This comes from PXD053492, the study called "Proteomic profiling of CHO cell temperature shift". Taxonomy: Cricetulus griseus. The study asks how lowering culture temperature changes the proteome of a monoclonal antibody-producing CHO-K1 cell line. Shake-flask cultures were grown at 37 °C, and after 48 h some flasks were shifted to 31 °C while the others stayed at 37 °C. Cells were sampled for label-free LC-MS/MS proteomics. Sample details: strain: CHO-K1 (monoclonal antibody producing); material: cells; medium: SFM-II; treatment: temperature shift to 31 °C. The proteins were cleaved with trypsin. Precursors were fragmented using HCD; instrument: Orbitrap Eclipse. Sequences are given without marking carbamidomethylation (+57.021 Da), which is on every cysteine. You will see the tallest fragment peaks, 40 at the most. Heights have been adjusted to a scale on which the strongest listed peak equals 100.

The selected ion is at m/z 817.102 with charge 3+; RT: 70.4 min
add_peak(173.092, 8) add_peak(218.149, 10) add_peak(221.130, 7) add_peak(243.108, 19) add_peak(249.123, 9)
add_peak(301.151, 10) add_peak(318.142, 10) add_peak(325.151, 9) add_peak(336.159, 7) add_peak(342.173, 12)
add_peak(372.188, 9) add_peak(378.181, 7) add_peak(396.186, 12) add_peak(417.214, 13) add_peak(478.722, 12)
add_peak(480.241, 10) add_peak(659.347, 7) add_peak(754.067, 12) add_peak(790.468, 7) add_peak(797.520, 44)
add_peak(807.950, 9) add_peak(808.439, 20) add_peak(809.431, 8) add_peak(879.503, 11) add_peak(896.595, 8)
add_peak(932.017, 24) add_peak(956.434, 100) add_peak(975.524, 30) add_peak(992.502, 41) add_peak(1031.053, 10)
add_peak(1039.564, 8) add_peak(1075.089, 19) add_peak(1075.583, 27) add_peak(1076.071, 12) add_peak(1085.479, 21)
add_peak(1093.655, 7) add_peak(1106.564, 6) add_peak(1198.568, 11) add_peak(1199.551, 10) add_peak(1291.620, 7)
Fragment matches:
- 797.520: y7
- 896.595: y8 +V
- 790.468: y14++
- 932.017: y17++ +PAD
- 975.524: y18++ +S
- 1039.564: y19++ +Q
- 1075.089: y20++ +A
- 173.092: b2 +TA
- 301.151: b3 +Q
- 372.188: b4 +A
- 1031.053: y19-NH3++
- 1075.583: y20++ isotope
Peptide call: TAQAQSPADHSTETKVPISLVLR
Assignment confidence: 0.90
Modified residues: none; Chemical formula: C105H177N31O36